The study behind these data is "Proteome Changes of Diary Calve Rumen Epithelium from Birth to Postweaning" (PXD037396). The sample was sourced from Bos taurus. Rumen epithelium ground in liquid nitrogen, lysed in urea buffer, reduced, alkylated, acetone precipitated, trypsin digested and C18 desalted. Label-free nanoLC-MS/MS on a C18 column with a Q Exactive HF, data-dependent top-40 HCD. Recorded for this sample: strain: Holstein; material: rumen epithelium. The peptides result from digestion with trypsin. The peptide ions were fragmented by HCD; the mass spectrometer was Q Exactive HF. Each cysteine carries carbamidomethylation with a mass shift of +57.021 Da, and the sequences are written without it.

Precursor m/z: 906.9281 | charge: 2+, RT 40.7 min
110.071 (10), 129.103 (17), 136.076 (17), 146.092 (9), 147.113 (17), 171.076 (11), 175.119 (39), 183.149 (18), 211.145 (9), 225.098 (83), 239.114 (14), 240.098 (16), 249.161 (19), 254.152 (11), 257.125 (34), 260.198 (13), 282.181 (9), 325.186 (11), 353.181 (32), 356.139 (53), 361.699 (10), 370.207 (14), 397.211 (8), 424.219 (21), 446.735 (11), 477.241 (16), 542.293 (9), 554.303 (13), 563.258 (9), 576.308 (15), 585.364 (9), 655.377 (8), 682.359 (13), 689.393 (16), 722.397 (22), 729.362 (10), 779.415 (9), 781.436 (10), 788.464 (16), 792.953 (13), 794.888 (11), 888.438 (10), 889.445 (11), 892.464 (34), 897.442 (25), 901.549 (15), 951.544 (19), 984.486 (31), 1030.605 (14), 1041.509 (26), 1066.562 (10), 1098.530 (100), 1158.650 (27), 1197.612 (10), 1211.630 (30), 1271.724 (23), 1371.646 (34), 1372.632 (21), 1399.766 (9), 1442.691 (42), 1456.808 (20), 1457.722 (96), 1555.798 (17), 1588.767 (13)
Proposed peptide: SHMPYMDAVVHEIQR
Confidence in the match: 0.99
Elemental formula: C78H121N23O23S2
Precursor mass error: -1.7 ppm
Matched intensity: 29%
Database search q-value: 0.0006
Precursor neutral mass: 1811.842 Da
Matched peaks: [(110.071, "immonium H"), (136.076, "immonium Y"), (175.119, "y1"), (225.098, "b2"), (356.139, "b3"), (682.359, "y5"), (729.362, "y12^2"), (781.436, "y6"), (794.888, "y13^2"), (951.544, "y8"), (1066.562, "y9"), (1197.612, "y10"), (1457.722, "y12"), (1588.767, "y13")]